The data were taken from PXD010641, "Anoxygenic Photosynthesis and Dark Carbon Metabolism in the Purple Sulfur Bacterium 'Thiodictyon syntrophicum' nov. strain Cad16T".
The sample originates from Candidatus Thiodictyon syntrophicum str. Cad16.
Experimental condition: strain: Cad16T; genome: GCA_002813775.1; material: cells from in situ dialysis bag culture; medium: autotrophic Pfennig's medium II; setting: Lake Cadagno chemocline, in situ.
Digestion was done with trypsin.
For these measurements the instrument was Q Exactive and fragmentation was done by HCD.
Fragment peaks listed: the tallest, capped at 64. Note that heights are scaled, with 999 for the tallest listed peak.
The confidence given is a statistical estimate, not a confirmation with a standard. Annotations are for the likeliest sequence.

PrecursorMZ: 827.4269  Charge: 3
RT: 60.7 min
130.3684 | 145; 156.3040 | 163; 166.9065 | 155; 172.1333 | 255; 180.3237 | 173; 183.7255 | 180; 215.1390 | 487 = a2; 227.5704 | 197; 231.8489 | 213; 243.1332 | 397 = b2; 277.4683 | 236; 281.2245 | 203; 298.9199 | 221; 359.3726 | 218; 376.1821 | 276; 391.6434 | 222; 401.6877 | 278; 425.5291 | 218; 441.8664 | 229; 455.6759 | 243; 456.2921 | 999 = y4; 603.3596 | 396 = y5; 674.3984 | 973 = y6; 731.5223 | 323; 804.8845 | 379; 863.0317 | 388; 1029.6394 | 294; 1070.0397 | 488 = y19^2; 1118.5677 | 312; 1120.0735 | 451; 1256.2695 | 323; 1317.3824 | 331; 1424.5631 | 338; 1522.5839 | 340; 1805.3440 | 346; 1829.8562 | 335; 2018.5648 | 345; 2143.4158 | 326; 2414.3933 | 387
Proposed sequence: ELVTTLHAHM[+15.9949]TLEDAQAFPIAR, about even, 60%